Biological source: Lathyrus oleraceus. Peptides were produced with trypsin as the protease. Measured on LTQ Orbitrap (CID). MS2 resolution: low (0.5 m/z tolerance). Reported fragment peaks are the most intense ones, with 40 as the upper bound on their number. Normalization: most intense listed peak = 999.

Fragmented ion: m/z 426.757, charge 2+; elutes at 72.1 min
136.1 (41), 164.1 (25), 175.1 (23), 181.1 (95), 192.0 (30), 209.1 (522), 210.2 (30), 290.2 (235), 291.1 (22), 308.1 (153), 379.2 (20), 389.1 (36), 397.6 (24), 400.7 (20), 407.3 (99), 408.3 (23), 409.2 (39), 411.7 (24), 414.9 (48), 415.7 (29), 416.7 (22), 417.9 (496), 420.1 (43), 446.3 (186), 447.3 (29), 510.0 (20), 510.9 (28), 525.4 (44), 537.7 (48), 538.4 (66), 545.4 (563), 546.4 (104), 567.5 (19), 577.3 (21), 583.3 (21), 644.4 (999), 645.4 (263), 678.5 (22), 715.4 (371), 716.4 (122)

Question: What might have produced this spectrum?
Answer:
  HAVVGLTR	confident, 99%

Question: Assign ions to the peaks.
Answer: y1 (175.1) | y4 (446.3) | y5 (545.4) | y6 (644.4) | y7 (715.4) | b2 (209.1) | b3 (308.1) | b4 (407.3) | b6 (577.3) | b7 (678.5) | b3-H2O (290.2) | a2 (181.1) | precursor-H2O++ (417.9) | b4 13C (408.3) | y4 13C (447.3) | y5 13C (546.4) | y6 13C (645.4) | y7 13C (716.4)

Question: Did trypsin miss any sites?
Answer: Zero.

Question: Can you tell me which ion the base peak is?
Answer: The ion y6 gives the peak at m/z 644.4; it corresponds to the last 6 residues (VVGLTR), charge 1+.

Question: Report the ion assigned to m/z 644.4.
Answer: The ion at m/z 644.4 is y6, corresponding to the last 6 residues (VVGLTR), charge 1+.